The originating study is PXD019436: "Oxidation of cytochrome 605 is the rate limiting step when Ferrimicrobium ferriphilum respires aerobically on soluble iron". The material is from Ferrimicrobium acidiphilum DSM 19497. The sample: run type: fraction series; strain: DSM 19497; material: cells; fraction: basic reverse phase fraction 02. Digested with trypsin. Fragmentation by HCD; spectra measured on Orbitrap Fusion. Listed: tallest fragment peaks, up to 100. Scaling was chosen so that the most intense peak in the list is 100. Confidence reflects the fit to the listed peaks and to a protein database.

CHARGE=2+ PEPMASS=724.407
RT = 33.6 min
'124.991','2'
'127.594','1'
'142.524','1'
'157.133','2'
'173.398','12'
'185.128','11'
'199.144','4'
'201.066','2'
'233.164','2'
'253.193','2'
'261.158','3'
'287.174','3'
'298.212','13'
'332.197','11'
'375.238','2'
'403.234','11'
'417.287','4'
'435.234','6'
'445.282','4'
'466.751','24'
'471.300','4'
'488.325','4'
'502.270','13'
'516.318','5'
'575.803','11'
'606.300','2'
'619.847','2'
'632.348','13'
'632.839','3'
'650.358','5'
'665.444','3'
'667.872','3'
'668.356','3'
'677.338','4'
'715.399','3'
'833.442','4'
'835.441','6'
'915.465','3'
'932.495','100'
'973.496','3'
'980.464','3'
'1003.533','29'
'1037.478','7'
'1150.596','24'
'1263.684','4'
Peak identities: 932.495 -> y8; 1003.533 -> y9; 466.751 -> y8 2+; 1150.596 -> y10; 632.348 -> y11 2+; 298.212 -> b3; 502.270 -> y9 2+; 575.803 -> y10 2+; 185.128 -> b2; 403.234 -> internal ALFA; 332.197 -> internal ALF; 835.441 -> y7; 435.234 -> y3; 516.318 -> b5; 650.358 -> y5; 488.325 -> a5; 417.287 -> a4; 445.282 -> b4; 1263.684 -> y11; 261.158 -> internal LF; 715.399 -> precursor-H2O 2+; 915.465 -> y8-NH3; 157.133 -> a2; 233.164 -> internal LF-CO
Match: LALFAPGQSKPYR
Confidence: very high, 99%
Mods: none
Molecular formula: C68H106N18O17
Share of listed intensity explained: 81%
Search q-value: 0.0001
Protein match: Ycf48-like protein (FEAC_23920, A0A0D8FUA9)
Location: 349-361
Species: Ferrimicrobium acidiphilum
Neutral mass: 1446.799 Da